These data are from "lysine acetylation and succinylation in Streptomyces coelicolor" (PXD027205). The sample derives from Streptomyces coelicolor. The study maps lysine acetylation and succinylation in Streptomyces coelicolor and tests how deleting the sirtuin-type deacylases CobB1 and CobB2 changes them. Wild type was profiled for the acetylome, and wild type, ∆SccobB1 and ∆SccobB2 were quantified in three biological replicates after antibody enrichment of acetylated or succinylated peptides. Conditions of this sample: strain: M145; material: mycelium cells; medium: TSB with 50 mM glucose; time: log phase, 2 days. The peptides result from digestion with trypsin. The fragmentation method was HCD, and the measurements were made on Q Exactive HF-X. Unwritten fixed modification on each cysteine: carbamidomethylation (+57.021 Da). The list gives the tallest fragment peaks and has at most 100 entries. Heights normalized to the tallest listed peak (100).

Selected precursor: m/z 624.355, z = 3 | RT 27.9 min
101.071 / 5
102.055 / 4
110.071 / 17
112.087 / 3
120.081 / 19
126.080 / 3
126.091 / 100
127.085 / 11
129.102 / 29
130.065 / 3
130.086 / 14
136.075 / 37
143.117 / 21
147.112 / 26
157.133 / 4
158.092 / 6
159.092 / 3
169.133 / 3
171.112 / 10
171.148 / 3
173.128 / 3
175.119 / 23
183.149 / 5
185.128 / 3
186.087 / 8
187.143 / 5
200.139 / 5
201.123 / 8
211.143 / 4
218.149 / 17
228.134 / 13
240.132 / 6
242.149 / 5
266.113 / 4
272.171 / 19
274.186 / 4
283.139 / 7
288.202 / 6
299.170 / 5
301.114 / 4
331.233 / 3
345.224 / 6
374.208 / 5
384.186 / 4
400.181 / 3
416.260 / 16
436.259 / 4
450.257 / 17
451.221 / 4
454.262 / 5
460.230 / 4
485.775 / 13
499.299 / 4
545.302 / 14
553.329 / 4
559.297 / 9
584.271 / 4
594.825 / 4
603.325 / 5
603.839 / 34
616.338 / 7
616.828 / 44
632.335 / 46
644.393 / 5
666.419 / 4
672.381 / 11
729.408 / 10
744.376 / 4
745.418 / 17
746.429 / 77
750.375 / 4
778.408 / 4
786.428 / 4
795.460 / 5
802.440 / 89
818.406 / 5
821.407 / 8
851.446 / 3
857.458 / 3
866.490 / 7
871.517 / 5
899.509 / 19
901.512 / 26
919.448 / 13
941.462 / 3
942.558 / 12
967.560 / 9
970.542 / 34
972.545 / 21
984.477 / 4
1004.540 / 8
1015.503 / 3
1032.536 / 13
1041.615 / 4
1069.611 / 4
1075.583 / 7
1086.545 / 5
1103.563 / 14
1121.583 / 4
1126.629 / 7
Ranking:
1. RPYAAIGK[+42.0106]AVGLSEAAVR (firm, 99%)
Mods: acetylation on K8
Elemental formula: C83H139N25O24
Share of listed intensity explained: 49%
Backbone bonds with an ion: 13 of 17
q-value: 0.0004
Species: Streptomyces coelicolor
Observed mass: 1870.043 Da
Order taken from the database: R1-A5
Ions assigned: y1 = 175.119, y2 = 274.186, y3 = 345.224, y4 = 416.260, y5 = 545.302, y6 = 632.335, y7 = 745.418, y8 = 802.440, y9 = 901.512, y10 = 972.545, b5 = 559.297, b6 = 672.381, b7 = 729.408, b8 = 899.509, b8 2+ = 450.257, b9 = 970.542, b9 2+ = 485.775, b10 = 1069.611, b11 = 1126.629, y1-NH3 = 158.092, a8 = 871.517, a10 = 1041.615, internal AVG = 228.134, internal AIG = 242.149, internal GK[+42.0106]A = 299.170, immonium E = 102.055, immonium R-NH3 = 112.087, immonium K(ac)-NH3 = 126.091, immonium Y = 136.075, immonium K(ac) = 143.117